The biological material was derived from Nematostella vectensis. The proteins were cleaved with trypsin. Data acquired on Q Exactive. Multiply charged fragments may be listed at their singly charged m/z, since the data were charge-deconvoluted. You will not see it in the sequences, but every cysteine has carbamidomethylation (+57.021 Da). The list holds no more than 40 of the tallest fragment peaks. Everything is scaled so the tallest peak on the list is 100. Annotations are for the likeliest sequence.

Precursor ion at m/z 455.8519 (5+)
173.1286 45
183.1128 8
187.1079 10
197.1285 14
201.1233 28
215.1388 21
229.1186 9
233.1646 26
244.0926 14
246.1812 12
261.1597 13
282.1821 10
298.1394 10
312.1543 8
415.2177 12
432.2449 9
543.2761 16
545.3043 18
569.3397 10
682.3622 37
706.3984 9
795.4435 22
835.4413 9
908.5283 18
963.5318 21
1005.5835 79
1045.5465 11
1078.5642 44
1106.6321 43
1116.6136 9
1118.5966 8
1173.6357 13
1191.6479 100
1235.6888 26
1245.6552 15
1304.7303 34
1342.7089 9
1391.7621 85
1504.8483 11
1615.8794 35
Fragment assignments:
| m/z | ion |
|---|---|
| 246.1812 | y2 |
| 173.1286 | y3 2+ |
| 569.3397 | y5 |
| 706.3984 | y6 |
| 835.4413 | y7 |
| 963.5318 | y8 |
| 1078.5642 | y9 |
| 1191.6479 | y10 |
| 1304.7303 | y11 |
| 1391.7621 | y12 |
| 1504.8483 | y13 |
| 545.3043 | y14 3+ |
| 187.1079 | b2 |
| 415.2177 | b4 |
| 543.2761 | b5 |
| 1173.6357 | y10-H2O |
| 1615.8794 | y14-H2O |
| 282.1821 | b3-H2O |
| 183.1128 | internal SI-H2O |
| 201.1233 | internal SI |
| 229.1186 | internal ID |
| 244.0926 | internal DQ |
Candidates: {"VSIDQVELSIIDKEHSHVVK": "99%"}
Mods: none
Mass error: +0.5 ppm
Bonds covered: 15 of 19
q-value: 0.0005
Source protein: Dolichyl-diphosphooligosaccharide--protein glycosyltransferase subunit 2 (NEMVEDRAFT_v1g245416, A7SI16)
Protein positions: 393-412
Protein's organism: Nematostella vectensis
Residues whose order the peaks leave open: V1-S2, I3-D4, S16-H17, V19-K20